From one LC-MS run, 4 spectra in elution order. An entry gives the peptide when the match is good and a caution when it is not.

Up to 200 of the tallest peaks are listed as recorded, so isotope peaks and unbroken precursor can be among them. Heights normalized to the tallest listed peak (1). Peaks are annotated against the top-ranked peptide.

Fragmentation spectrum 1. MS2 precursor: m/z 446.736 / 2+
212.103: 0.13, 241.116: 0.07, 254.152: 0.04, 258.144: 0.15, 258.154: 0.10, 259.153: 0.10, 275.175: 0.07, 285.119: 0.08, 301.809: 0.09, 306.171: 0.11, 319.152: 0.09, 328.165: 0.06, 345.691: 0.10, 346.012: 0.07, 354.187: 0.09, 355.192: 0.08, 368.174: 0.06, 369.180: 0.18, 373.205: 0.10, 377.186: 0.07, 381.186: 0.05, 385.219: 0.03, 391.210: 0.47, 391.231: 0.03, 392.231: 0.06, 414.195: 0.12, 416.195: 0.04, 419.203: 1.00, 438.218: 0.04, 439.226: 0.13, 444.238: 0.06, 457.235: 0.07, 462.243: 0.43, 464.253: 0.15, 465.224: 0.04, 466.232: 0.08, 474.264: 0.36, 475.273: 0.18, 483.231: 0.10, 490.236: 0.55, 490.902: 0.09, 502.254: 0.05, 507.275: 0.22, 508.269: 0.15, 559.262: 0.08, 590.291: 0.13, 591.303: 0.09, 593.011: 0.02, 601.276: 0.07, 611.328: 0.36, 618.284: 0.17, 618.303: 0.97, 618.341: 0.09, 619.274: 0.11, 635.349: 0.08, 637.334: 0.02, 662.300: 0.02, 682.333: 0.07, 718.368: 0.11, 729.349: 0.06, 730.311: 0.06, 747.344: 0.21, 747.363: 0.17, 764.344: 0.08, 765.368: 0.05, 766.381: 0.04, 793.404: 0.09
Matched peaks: none
Proposed peptide: unidentified
Precursor neutral mass: 891.457 Da

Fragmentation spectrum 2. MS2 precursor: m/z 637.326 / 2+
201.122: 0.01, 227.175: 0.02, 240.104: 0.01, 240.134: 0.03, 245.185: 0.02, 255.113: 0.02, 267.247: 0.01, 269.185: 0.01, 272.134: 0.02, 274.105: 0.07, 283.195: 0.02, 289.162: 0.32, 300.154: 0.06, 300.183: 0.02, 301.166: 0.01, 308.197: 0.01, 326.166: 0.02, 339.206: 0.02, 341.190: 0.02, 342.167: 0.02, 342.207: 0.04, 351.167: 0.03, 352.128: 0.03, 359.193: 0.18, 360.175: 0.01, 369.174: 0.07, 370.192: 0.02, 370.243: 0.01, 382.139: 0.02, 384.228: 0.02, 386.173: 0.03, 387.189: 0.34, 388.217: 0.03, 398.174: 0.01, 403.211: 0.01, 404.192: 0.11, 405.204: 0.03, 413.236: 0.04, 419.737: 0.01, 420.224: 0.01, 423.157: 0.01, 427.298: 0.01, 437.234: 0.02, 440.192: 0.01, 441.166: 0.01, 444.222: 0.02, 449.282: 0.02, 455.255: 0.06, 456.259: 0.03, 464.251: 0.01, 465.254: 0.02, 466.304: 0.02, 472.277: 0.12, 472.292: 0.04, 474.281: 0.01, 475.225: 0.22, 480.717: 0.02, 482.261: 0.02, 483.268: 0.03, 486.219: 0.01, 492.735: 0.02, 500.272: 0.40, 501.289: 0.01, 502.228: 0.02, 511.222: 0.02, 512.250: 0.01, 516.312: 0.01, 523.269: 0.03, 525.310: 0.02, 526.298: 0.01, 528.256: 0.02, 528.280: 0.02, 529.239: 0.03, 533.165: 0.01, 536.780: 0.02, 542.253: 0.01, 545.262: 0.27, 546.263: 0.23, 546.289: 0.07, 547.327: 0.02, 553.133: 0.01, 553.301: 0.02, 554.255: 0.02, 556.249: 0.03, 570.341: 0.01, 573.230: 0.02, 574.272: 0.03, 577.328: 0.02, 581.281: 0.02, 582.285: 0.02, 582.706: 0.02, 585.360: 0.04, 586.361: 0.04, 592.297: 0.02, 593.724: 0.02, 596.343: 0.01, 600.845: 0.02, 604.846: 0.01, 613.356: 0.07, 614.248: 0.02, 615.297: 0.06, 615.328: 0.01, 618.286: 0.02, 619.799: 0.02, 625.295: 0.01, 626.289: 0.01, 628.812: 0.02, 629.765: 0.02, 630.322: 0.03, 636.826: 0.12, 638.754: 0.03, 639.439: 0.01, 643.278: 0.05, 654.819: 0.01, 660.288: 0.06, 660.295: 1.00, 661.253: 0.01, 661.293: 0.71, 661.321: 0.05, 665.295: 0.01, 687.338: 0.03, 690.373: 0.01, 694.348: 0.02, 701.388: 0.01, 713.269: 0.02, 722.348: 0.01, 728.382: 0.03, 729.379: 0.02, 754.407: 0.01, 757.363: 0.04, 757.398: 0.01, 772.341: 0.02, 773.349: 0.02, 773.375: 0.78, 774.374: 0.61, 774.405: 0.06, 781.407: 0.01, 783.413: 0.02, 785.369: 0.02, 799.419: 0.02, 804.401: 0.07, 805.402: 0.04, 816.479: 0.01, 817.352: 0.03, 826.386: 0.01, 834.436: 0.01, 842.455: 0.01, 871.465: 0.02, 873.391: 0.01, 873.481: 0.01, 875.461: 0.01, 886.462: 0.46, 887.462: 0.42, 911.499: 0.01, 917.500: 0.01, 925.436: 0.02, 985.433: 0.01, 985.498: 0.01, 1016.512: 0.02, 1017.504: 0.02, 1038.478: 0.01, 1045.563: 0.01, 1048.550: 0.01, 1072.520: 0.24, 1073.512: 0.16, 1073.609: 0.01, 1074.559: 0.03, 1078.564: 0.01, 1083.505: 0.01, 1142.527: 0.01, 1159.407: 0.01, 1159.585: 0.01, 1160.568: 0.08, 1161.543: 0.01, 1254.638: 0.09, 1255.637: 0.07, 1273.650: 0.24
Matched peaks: none
Proposed peptide: none found
Precursor neutral mass: 1272.637 Da
Part of the spectrum fits: LSGELLDAANNR [z=2] - 201.12: b2; 289.16: y2; 387.19: b4; 500.27: b5; 613.36: b6; 728.38: b7; 799.42: b8

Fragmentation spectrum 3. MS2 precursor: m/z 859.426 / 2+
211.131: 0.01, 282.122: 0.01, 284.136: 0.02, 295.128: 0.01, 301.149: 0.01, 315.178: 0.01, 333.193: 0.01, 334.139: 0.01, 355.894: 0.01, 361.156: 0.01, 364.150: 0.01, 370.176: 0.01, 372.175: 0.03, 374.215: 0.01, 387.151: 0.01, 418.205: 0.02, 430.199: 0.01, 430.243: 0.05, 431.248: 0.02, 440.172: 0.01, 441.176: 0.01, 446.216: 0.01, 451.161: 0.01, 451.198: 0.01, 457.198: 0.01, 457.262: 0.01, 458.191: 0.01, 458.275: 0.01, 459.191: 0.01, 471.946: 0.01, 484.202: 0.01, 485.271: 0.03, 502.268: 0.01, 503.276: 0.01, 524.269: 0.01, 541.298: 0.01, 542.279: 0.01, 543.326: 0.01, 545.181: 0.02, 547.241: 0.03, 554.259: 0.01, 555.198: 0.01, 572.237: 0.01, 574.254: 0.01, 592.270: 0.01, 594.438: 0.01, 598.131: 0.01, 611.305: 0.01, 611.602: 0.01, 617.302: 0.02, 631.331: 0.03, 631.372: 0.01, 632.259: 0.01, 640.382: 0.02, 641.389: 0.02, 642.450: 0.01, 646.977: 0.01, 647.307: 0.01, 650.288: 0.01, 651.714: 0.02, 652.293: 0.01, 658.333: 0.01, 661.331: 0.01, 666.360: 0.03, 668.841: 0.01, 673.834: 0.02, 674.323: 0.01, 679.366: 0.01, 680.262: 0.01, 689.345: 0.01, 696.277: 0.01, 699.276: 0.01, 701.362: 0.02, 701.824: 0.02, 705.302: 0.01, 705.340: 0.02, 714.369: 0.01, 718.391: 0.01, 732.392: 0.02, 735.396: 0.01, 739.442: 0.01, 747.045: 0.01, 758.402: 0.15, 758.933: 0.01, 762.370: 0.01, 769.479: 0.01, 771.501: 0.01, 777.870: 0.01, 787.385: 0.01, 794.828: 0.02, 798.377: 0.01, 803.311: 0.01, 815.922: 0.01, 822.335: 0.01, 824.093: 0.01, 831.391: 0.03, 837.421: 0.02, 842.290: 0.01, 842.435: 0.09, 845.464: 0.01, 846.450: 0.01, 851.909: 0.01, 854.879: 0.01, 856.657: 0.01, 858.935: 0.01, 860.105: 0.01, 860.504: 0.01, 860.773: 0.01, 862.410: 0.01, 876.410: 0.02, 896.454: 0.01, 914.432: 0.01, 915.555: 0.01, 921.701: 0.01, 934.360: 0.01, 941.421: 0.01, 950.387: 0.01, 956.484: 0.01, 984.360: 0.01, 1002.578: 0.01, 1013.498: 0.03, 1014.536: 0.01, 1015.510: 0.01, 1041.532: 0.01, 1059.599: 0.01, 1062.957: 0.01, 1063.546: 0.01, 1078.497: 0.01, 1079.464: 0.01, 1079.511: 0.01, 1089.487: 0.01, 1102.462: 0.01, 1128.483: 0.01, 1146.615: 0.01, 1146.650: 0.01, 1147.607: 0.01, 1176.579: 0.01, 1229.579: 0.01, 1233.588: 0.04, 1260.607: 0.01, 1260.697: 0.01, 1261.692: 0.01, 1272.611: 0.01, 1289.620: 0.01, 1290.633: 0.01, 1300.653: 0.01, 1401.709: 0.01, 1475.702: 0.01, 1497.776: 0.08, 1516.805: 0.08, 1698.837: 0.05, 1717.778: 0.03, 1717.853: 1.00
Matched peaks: 333.19: y2 +WK; 430.24: y3 +P; 543.33: y4 +L; 640.38: y5 +P; 915.56: y7 +FK; 1002.58: y8 +S; 1059.60: y9 +G; 1146.65: y10 +S; 1260.70: y11 +N; 666.36: y12^2+ +A; 758.40: y14^2+ +PS; 815.92: y15^2+ +D; 387.15: b4; 458.19: b5 +A; 572.24: b6 +N; 803.31: b9 +SGS; 950.39: b10 +F; 1078.50: b11 +K; 1401.71: y13-17; 701.36: y13-17^2+; 1497.78: y14-18; 440.17: b5-18; 555.20: b6-17; 777.87: b15-17^2+; 1717.85: precursor; 431.25: y3 iso1; 459.19: b5 iso1; 1261.69: y11 iso1
Proposed peptide: SDPSANSGSFKPLPWK
Confidence: more likely than not
Could also be: LEELGYGNPVVEGEGR [less likely]
Precursor neutral mass: 1716.837 Da

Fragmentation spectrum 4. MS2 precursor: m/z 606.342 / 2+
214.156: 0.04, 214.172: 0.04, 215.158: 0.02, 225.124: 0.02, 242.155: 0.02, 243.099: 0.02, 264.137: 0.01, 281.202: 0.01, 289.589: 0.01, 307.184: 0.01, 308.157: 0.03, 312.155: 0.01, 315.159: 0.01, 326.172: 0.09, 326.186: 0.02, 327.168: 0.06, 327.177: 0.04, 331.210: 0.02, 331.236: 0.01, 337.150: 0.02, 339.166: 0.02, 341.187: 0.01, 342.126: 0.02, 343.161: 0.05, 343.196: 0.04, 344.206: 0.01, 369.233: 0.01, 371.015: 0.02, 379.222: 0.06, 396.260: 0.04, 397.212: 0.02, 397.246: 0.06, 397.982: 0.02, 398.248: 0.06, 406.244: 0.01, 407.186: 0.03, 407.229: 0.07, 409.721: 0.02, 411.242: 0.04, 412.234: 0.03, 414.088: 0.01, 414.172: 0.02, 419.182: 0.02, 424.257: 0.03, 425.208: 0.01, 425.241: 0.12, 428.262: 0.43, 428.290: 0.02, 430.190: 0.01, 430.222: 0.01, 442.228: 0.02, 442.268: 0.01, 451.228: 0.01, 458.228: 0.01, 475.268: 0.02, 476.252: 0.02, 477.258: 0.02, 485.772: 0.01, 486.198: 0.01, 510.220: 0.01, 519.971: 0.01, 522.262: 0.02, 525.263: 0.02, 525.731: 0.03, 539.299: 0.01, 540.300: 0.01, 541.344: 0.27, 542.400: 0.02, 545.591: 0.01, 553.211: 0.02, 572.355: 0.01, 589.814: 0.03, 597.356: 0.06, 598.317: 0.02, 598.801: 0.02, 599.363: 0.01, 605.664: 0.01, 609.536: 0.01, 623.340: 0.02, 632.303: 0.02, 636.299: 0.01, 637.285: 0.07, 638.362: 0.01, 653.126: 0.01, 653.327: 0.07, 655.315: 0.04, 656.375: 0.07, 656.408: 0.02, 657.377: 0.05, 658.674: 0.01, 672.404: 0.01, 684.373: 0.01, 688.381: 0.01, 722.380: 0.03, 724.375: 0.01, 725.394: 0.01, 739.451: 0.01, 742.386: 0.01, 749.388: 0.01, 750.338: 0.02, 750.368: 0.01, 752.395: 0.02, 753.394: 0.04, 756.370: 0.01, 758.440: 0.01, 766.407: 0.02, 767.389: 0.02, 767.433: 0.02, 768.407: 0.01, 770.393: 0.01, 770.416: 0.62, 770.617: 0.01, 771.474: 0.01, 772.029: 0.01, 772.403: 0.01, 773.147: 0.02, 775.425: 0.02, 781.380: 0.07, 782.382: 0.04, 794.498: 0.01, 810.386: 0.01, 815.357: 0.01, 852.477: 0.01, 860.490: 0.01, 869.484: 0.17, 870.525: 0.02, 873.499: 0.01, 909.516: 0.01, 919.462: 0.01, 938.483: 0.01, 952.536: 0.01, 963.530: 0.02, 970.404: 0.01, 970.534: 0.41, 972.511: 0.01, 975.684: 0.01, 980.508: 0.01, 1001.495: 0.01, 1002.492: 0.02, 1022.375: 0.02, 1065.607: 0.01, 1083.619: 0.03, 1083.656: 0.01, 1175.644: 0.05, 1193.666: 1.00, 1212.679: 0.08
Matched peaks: none
Proposed peptide: no reliable match
Precursor neutral mass: 1210.669 Da

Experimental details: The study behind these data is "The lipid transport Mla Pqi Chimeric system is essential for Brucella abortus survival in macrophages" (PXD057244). Sample organism: Brucella abortus. The sample: material: cell lysate; extract: Strep-tag affinity pull-down of MpcA (MagStrep XT beads). The proteins were cleaved with trypsin. The mass spectrometer used for acquisition was timsTOF Pro.